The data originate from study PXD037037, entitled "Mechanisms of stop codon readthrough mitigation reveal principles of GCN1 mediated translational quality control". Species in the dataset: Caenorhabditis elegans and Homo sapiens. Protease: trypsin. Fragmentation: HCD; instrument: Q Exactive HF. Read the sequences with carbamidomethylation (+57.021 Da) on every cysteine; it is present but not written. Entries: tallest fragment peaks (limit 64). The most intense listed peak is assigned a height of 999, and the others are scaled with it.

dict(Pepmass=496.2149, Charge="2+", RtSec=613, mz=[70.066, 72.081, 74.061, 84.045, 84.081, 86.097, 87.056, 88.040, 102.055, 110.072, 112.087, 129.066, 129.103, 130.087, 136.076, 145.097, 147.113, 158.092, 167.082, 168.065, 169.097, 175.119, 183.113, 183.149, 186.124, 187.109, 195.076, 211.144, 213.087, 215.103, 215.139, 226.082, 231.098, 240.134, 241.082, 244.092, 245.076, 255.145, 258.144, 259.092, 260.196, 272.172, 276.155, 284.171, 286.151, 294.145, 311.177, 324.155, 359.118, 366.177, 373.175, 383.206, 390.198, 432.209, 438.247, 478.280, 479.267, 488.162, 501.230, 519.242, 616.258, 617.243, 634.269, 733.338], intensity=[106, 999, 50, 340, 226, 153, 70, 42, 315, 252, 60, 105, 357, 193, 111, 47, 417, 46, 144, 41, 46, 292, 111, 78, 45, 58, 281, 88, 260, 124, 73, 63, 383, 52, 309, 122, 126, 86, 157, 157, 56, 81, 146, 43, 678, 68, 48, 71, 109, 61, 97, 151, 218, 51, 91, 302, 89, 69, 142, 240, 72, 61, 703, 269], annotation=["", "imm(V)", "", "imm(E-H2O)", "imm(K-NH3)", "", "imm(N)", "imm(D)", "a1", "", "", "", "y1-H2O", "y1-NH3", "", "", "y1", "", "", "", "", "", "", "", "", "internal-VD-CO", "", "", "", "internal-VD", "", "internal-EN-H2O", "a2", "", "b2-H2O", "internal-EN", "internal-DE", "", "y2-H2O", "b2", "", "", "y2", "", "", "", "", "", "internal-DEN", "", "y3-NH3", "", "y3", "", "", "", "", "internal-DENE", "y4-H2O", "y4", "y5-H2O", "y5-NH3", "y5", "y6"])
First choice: EEVDENEK
Match probability: 99%
Mods: none
Calculated monoisotopic mass: 990.4142 Da
Intensity explained: 60%
Bond coverage: 6 of 7
From protein: Zinc finger CCCH domain-containing protein 15 homolog (F27D4.4, Q93618)
Location: 307-314
Protein's organism: Caenorhabditis elegans